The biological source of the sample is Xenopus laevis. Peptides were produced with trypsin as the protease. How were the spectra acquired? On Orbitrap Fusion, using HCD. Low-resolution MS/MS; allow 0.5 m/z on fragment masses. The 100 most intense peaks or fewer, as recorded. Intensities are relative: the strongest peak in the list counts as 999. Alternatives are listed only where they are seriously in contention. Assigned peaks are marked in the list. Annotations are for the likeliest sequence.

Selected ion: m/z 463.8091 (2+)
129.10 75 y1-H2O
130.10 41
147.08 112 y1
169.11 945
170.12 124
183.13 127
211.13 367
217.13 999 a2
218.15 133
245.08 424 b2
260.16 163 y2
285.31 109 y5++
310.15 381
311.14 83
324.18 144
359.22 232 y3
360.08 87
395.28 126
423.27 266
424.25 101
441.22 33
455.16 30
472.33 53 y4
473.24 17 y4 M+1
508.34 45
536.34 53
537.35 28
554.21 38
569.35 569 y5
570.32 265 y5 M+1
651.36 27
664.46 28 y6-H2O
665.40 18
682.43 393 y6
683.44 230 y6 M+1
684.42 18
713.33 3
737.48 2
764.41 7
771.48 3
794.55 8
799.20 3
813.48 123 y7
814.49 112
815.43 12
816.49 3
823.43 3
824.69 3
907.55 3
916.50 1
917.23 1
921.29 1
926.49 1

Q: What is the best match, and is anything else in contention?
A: LMLPIVLK (confidence 0.99)

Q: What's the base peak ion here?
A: The ion a2 gives the peak at m/z 217.13; it corresponds to the first 2 residues (LM), charge 1+, minus CO.

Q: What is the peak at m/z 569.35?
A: m/z 569.35 is assigned as y5, that is, the last 5 residues (PIVLK), charge 1+.